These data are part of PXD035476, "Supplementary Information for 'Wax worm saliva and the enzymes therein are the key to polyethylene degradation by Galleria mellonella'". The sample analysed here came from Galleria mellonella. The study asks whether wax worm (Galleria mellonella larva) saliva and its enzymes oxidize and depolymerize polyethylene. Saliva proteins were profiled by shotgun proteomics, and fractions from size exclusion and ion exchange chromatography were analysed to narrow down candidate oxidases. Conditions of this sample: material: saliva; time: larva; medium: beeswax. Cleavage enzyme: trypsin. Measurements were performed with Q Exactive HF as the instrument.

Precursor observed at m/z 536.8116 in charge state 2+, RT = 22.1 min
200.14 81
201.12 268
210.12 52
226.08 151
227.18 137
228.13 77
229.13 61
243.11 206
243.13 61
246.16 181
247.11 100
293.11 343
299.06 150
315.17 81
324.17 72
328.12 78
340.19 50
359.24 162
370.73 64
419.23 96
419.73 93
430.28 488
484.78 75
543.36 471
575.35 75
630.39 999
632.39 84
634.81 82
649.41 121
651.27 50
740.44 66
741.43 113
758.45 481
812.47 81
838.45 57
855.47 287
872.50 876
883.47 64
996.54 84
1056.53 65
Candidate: SLNQSLAIAR - almost certain
Molecular formula: C45H81N15O15; Calculated monoisotopic mass: 1071.6037 Da; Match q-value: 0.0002; Protein: glutathione transferase (LOC113510337, A0A6J1W9D2); Location: 61-70; Protein's organism: Galleria mellonella; Precursor neutral mass: 1071.609 Da; Order not shown by the fragments: S1-L2, A9-R10
Peak assignments:
- y2, 246.16
- y3, 359.24
- y4, 430.28
- y5, 543.36
- y6, 630.39
- y7, 758.45
- y8, 872.50
- b2, 201.12
- b3, 315.17
- y2-17, 229.13
- y7-18, 740.44
- y7-17, 741.43
- y7-18^2+, 370.73
- y8-17, 855.47
- y9-17^2+, 484.78
- LN-28 internal, 200.14
- LN internal, 228.13
- NQ internal, 243.11